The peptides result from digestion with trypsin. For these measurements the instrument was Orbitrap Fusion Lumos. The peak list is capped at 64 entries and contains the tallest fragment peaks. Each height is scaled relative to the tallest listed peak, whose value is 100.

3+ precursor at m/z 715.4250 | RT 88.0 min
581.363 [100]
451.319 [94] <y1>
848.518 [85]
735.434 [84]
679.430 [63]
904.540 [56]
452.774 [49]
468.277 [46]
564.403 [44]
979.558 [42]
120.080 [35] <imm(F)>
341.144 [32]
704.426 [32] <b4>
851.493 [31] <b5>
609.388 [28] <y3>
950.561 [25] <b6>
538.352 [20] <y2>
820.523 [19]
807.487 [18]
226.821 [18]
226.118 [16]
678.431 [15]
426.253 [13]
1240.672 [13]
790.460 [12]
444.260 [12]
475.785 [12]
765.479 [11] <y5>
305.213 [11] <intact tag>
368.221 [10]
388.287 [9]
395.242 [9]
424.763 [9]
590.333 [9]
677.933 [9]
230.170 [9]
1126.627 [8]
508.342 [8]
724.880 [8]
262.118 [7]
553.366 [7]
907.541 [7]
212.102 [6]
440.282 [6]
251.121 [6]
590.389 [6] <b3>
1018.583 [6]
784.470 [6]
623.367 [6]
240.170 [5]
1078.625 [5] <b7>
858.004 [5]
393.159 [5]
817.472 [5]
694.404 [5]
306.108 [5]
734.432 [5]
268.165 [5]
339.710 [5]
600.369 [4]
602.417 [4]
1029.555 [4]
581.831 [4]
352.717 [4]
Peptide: [TMTpro]-TALNFVQTLSGVASK[TMTpro] (confidence 99%)
Molecular formula: C84[13C]14H164N20[15N]4O28; Measured neutral mass: 2143.253 Da; Order not fixed by the main ion series: T1-L3, T8-S10, G11-V12
Likely also present: [TMTpro]-YLPGIMFNPQDIK[TMTpro] (3+, m/z 715.41): y2 564.403, b2 581.363, y3 679.430, b4 735.434, y4 807.487, b5 848.518, y5 904.540, b6 979.558, y6 1018.583, b7 1126.627, b8 1240.672